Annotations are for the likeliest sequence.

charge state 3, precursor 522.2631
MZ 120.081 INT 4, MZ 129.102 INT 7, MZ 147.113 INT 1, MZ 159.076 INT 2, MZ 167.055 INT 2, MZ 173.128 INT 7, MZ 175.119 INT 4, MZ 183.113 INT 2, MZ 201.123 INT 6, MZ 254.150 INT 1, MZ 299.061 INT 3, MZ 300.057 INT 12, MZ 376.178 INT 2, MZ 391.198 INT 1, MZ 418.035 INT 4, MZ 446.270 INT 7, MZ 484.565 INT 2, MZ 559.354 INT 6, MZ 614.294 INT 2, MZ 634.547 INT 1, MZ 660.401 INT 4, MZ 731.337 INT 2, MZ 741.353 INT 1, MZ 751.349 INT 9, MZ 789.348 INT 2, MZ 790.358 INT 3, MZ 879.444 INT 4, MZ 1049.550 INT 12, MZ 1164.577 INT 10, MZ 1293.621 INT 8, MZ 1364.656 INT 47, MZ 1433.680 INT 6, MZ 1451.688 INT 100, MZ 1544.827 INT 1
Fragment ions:
* 175.119 = y1
* 614.294 = y4
* 751.349 = y5
* 376.178 = y5^2
* 879.444 = y6
* 1049.550 = y8
* 1164.577 = y9
* 1293.621 = y10
* 1364.656 = y11
* 1451.688 = y12
* 484.565 = y12^3
* 201.123 = b2
* 1433.680 = y12-18
* 183.113 = b2-18
* 254.150 = b3-18
* 173.128 = a2
* 159.076 = internal SA
* 120.081 = imm(F)
Match: ISAEDGLKHEYFR, 99%
Elemental formula: C70H105N19O22; Theoretical neutral mass: 1563.7682 Da; Error: -0.4 ppm; Explained intensity: 80%; Measured neutral mass: 1563.767 Da; Stretches of unproven order: G6-L7, E10-F12

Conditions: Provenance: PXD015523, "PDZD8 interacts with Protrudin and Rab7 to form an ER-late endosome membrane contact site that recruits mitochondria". Species: Homo sapiens. The sample: strain: HCT116; material: cells; treatment: DSP crosslinking; extract: immunoprecipitation, on-bead tryptic digest. Digestion enzyme: trypsin. The experiment used Q Exactive Plus as its mass spectrometer. Where isotope peaks gave a fragment's charge, it was converted to its singly charged m/z.